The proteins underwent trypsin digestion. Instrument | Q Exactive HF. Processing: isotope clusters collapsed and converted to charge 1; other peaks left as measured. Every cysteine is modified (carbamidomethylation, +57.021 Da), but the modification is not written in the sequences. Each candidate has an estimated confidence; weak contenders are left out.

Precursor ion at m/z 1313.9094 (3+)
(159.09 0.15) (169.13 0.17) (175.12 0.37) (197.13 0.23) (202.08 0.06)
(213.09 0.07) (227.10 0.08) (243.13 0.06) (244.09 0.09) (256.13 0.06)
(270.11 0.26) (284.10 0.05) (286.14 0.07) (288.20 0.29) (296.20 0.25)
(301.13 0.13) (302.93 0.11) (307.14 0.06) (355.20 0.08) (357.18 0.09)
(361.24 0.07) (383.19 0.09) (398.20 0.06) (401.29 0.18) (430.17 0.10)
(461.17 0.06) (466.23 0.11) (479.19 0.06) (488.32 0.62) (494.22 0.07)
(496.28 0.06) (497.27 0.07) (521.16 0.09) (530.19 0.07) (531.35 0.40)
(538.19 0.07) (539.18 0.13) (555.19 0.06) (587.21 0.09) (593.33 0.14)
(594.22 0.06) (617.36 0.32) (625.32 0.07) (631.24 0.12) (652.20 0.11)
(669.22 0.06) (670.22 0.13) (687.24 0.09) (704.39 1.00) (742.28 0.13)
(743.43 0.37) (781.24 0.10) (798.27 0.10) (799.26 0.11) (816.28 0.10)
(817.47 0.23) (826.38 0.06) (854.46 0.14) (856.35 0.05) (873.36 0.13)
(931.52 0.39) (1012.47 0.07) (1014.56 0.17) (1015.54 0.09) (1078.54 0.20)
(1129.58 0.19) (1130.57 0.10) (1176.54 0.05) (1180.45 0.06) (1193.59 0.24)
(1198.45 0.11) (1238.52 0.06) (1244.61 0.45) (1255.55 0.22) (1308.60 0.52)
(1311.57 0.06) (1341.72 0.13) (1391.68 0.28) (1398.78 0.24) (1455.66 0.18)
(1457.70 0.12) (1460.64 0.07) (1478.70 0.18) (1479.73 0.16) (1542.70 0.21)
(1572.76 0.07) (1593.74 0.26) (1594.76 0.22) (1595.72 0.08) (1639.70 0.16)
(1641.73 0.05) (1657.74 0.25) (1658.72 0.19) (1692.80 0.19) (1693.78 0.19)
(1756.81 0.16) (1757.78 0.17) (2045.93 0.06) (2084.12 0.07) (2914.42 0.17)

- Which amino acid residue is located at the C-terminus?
  Arginine (R)

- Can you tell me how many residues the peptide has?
  It contains 35 residues.

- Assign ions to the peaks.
  y(1)	175.12
y(2)	288.20
y(3)	401.29
y(4)	488.32
y(5)	617.36
y(6)	704.39
y(7)	817.47
y(8)	931.52
y(9)	1078.54
y(10)	1193.59
y(11)	1308.60
y(12)	1455.66
y(13)	1542.70
y(14)	1657.74
y(15)	1756.81
b(7)	687.24
b(8)	816.28
b(12)	1198.45
b(13)	1311.57
y(9)-CH4SO	1014.56
y(10)-CH4SO	1129.58
y(10)-NH3	1176.54
y(11)-CH4SO	1244.61
y(12)-CH4SO	1391.68
y(13)-CH4SO	1478.70
y(14)-CH4SO	1593.74
y(14)-H2O	1639.70
y(15)-CH4SO	1692.80
b(6)-H2O	538.19
b(6)-NH3	539.18
b(7)-H2O	669.22
b(7)-NH3	670.22
b(8)-H2O	798.27
b(8)-NH3	799.26
b(12)-H2O	1180.45
a(2)	202.08
internal PD	213.09
internal EP	227.10
internal IE	243.13
internal NE	244.09
internal GPD	270.11
internal NW	301.13
internal NEI	357.18
internal PEGV	383.19
internal WNE	430.17
internal PDGME	530.19
internal PEGVIE	625.32
immonium W	159.09

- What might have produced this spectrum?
  DNGPDGMEPEGVIESNWNEIVDSFDDM[Oxidation]NLSESLLR
How sure: very strong, 99%

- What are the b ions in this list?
  b7, b8, b12 and b13.

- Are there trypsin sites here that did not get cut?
  The peptide contains none.

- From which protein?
  RNA helicase (LOC100769812, A0A8C2LSK1), residues 11 to 45; the same sequence is also encoded elsewhere (other genes: 1).